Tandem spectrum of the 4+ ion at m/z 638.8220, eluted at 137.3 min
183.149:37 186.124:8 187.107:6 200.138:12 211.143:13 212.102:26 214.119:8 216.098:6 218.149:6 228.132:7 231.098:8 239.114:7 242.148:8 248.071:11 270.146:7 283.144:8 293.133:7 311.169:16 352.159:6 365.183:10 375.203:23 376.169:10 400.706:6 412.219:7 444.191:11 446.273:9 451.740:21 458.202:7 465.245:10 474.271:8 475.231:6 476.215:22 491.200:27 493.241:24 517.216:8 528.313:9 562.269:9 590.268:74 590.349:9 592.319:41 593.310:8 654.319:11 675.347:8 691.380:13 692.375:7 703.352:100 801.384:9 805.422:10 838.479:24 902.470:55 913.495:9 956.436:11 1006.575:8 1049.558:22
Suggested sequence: THHDVIPISC(+57.02)LTEFPNVVQM(+15.99)AK - 0.99
Formula: C112H178N30O34S2
Calculated monoisotopic mass: 2551.2563 Da
Precursor error: +1.0 ppm
Intensity explained: 80%
Backbone bonds with an ion: 15 of 21
Neutral mass: 2551.259 Da
Matched peaks:
| m/z | ion |
|---|---|
| 183.149 | internal IP-CO |
| 186.124 | internal NV-CO |
| 200.138 | y2-H2O |
| 211.143 | internal IP |
| 212.102 | internal PN |
| 214.119 | internal NV |
| 218.149 | y2 |
| 228.132 | internal VQ |
| 231.098 | internal TE |
| 239.114 | b2 |
| 248.071 | internal SC(+57.02) |
| 311.169 | internal PNV |
| 352.159 | internal HDV |
| 365.183 | y3 |
| 376.169 | b3 |
| 400.706 | b7²⁺ |
| 451.740 | y8²⁺ |
| 465.245 | internal HDVI |
| 475.231 | y4-H2O |
| 476.215 | y4-NH3 |
| 491.200 | b4 |
| 493.241 | y4 |
| 528.313 | y5-CH4SO |
| 562.269 | a5 |
| 590.268 | b5 |
| 592.319 | y5 |
| 654.319 | b17³⁺ |
| 691.380 | y6 |
| 703.352 | b6 |
| 805.422 | y7 |
| 838.479 | y8-CH4SO |
| 902.470 | y8 |
| 913.495 | b8 |
| 1049.558 | y9 |

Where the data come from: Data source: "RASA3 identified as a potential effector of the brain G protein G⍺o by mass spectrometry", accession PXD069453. The sample comes from Mus musculus. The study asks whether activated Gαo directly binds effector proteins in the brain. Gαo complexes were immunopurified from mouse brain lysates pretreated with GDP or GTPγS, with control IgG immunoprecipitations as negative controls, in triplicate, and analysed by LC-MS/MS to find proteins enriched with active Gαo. Experimental condition: material: whole brain lysate immunoprecipitate; treatment: anti-Gαo IP, GTPγS; dose: 100 µM nucleotide; extract: gel plug in-gel tryptic digest. The proteins had been digested by trypsin. These spectra were measured on Q Exactive Plus.